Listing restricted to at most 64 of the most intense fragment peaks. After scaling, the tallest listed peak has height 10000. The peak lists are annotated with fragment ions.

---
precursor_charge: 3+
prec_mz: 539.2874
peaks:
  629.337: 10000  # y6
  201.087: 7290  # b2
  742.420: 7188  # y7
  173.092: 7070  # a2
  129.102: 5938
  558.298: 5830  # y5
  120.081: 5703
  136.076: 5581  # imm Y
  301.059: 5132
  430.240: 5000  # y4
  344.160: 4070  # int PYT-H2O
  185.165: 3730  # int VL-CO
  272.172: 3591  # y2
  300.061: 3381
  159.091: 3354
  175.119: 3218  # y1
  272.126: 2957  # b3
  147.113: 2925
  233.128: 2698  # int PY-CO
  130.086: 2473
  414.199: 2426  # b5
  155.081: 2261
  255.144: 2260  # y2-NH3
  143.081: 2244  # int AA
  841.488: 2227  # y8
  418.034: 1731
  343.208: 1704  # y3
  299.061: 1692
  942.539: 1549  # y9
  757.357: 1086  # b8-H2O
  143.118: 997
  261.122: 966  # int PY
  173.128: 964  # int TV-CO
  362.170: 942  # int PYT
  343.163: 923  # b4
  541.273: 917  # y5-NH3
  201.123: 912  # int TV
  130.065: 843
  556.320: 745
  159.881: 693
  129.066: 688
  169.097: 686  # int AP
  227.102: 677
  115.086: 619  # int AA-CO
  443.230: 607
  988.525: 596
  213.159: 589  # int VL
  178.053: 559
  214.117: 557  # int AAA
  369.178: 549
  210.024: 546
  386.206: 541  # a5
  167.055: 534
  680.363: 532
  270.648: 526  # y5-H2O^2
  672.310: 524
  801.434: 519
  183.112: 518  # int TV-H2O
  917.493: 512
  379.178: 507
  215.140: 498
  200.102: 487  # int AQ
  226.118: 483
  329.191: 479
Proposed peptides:
* AEAAAPYTVLAQSAPR, 0.99
Modified residues: none; Intensity explained: 66%; Bond coverage: 13 of 15; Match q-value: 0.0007

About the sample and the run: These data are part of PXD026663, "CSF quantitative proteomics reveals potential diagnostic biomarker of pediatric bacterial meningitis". Organism of origin: Homo sapiens. Sample conditions: material: cerebrospinal fluid. Digested with trypsin. Source instrument: Q Exactive. Multiply charged fragments may be listed at their singly charged m/z, since the data were charge-deconvoluted.